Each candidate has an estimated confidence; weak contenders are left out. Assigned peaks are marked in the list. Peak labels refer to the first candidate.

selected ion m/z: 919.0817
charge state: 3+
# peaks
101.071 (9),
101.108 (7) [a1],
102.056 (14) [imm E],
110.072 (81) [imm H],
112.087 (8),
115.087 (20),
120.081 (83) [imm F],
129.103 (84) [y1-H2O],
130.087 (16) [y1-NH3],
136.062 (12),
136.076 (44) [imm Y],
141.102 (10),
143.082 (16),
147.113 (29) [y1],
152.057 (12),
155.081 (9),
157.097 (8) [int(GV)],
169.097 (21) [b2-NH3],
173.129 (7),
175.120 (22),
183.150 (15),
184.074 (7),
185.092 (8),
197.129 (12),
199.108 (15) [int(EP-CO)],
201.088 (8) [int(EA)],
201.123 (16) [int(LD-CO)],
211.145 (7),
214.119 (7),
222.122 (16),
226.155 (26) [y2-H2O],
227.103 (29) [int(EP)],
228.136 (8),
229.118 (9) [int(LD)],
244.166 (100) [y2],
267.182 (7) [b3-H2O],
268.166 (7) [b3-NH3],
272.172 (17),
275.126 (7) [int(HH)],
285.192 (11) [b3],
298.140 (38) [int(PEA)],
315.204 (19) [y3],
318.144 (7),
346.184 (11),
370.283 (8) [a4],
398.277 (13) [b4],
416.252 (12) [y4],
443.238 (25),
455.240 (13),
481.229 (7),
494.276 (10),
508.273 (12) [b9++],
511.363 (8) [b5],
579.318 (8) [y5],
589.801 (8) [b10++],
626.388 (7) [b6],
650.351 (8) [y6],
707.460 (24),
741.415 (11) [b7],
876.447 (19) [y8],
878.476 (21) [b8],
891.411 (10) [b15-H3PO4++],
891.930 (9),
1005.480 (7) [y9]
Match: KGVLLDDHHYFS(+79.97)EEEPEAYTAPK
Est. probability: 98%
Modified residues: phosphorylation on S12
Precursor error: +0.7 ppm
Explained intensity: 72%
Backbone bonds with an ion: 16 of 22
From protein: Pre-rRNA processing protein Tsr1 (NCU01503, Q1K5K8)
Taxon: Neurospora crassa
Measured neutral mass: 2754.223 Da

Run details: The sample analysed here came from Neurospora crassa. Recorded for this sample: strain: FGSC 2489; genotype: wild type; medium: Vogel's salts, pre-grown on 2% sucrose; treatment: cellobiose; dose: 0.5%; time: 2 minute; extract: IMAC phosphopeptide enrichment. Protease: trypsin. The data come from Q Exactive.